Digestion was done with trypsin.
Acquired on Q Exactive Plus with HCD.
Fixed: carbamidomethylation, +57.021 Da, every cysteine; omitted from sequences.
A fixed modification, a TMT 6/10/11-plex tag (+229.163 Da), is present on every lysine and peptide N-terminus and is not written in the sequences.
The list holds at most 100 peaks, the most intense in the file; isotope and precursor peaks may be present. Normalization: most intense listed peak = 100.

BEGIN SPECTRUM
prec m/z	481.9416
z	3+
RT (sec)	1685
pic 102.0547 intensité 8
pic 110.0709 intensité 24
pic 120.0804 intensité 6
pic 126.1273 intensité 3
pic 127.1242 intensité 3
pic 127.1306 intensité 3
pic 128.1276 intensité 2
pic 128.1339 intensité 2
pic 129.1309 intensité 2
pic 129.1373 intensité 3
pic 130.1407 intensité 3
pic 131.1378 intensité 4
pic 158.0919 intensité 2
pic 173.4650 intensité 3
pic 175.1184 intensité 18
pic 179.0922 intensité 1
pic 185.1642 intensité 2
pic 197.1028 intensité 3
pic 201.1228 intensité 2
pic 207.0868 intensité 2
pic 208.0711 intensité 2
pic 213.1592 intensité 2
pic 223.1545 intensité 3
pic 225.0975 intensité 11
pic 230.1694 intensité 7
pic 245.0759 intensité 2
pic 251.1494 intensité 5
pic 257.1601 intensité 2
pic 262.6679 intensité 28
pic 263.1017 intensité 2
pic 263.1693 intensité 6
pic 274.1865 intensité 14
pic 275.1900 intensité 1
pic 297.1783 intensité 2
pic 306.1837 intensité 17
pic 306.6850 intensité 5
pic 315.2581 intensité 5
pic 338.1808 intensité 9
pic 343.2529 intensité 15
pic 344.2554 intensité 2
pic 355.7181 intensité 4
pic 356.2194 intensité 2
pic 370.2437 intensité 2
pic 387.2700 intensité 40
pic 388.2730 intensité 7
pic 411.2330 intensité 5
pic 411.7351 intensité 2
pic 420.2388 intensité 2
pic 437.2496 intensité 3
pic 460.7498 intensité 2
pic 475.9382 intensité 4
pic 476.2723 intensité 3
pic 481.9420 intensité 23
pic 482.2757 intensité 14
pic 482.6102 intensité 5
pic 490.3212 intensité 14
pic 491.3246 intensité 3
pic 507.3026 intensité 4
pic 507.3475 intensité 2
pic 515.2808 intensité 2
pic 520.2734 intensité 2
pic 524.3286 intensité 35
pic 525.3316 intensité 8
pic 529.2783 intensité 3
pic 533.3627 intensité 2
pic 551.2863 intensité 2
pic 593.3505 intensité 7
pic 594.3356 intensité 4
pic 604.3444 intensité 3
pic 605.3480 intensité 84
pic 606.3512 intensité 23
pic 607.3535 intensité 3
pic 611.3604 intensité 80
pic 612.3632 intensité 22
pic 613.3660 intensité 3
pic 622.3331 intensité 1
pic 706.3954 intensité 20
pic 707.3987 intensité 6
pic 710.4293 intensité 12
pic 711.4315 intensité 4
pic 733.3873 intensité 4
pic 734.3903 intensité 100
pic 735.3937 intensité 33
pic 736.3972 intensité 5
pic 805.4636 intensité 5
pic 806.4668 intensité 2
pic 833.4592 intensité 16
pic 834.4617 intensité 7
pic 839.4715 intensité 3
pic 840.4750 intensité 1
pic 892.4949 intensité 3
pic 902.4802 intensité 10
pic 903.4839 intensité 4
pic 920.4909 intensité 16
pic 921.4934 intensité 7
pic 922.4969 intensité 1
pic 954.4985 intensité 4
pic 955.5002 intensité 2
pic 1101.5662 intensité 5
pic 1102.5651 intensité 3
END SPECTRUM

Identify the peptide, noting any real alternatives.
IFDEVSHLVR [99%]

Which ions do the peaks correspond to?
y1+ +R = 175.1184, y2+ +V = 274.1865, y3+ +L = 387.2700, y4+ +H = 524.3286, y4++ = 262.6679, y5+ +S = 611.3604, y5++ = 306.1837, y6+ +V = 710.4293, y6++ = 355.7181, y7+ +E = 839.4715, y7++ = 420.2388, y8+ +D = 954.4985, y9+ +F = 1101.5662, y9++ = 551.2863, b1+ +I = 343.2529, b2+ +F = 490.3212, b3+ +D = 605.3480, b4+ +E = 734.3903, b5+ +V = 833.4592, b6+ +S = 920.4909, b7++ +H = 529.2783, y1-NH3+ = 158.0919, y2-NH3+ = 257.1601, y3-NH3+ = 370.2437, y4-NH3+ = 507.3026, y5-H2O+ = 593.3505, y5-NH3+ = 594.3356, y5-H2O++ = 297.1783, y7-H2O++ = 411.2330, b6-H2O+ = 902.4802, b7-H2O++ = 520.2734, a1+ = 315.2581, a4+ = 706.3954, a5+ = 805.4636, a6+ = 892.4949, prec-H2O+++ = 475.9382, prec+++ = 481.9420, int LV-CO = 185.1642, int SH-CO = 197.1028, int SH-H2O = 207.0868, int LV = 213.1592, int HL-CO = 223.1545, int SH = 225.0975, int DE = 245.0759, int HL = 251.1494, int FD = 263.1017, int SHL = 338.1808, int VSHL = 437.2496, imm. E = 102.0547, imm. H = 110.0709, imm. F = 120.0804, whole tag = 230.1694, reporter ion = 126.1273, reporter ion = 127.1242, reporter ion = 127.1306, reporter ion = 128.1276, reporter ion = 128.1339, reporter ion = 129.1309, reporter ion = 129.1373, reporter ion = 130.1407, reporter ion = 131.1378, y4++ iso1 = 263.1693, y2+ iso1 = 275.1900, y5++ iso1 = 306.6850, b1+ iso1 = 344.2554, y6++ iso1 = 356.2194, y3+ iso1 = 388.2730, y7-H2O++ iso1 = 411.7351, prec-H2O+++ iso1 = 476.2723, prec+++ iso1 = 482.2757, prec+++ iso2 = 482.6102, b2+ iso1 = 491.3246, y4+ iso1 = 525.3316, b3+ iso1 = 606.3512, b3+ iso2 = 607.3535, y5+ iso1 = 612.3632, y5+ iso2 = 613.3660, a4+ iso1 = 707.3987, y6+ iso1 = 711.4315, b4+ iso1 = 735.3937, b4+ iso2 = 736.3972, a5+ iso1 = 806.4668, b5+ iso1 = 834.4617, y7+ iso1 = 840.4750, b6-H2O+ iso1 = 903.4839, b6+ iso1 = 921.4934, b6+ iso2 = 922.4969, y8+ iso1 = 955.5002, y9+ iso1 = 1102.5651

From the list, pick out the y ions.
y1, y2, y3, y4, y5, y6, y7, y8 and y9.

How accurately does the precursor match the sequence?
Taking 481.9434 as the calculated m/z, the error equals -3.8 ppm.